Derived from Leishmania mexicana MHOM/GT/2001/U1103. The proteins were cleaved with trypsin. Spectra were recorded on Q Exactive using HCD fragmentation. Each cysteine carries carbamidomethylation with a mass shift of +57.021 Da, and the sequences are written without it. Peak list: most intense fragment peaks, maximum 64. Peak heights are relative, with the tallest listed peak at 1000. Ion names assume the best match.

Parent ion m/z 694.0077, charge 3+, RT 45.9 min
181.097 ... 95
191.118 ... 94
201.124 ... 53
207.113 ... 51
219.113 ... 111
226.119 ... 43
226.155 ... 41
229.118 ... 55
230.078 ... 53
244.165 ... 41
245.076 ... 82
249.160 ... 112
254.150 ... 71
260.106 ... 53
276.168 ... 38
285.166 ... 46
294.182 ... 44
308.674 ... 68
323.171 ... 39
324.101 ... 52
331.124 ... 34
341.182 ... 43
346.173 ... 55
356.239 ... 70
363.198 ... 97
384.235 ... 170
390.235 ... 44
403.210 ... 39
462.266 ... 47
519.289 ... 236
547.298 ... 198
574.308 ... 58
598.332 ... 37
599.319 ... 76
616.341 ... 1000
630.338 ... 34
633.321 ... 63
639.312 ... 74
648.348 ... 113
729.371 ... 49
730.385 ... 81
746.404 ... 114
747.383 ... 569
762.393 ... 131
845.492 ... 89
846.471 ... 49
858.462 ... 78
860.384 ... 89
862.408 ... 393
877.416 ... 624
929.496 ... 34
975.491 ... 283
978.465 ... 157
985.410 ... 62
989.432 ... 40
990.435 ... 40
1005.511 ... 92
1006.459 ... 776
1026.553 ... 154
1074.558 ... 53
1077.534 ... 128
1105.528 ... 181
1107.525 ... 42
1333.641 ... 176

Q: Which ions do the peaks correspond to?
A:
  276.168 y2 +TR
  363.198 y3 +S
  462.266 y4 +V
  519.289 y5 +G
  616.341 y6 +P
  308.674 y6^2+
  747.383 y7 +M
  862.408 y8 +D
  975.491 y9 +L
  1074.558 y10 +V
  285.166 b2 +RQ
  384.235 b3 +V
  547.298 b4 +Y
  648.348 b5 +T
  762.393 b6 +N
  877.416 b7 +D
  1006.459 b8 +E
  1105.528 b9 +V
  1333.641 b11 +LD
  346.173 y3-NH3
  598.332 y6-H2O
  599.319 y6-NH3
  729.371 y7-H2O
  630.338 b5-H2O
  860.384 b7-NH3
  989.432 b8-NH3
  356.239 a3
  978.465 a8
  1077.534 a9
  201.124 int. EV-CO
  229.118 int. EV
  230.078 int. ND
  245.076 int. DE
  254.150 int. PGV
  331.124 int. TND
  341.182 int. PGVS
  990.435 b8-NH3 isotope

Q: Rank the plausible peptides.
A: RQVYTNDEVLDMPGVSTR
Confidence in the match: 0.99
Close rivals: none close
Likely also present: YIGNFENDTPAGAGVYVHR (3+, m/z 694.00): y4 574.308, y8 858.462, y9 929.496, y10 1026.553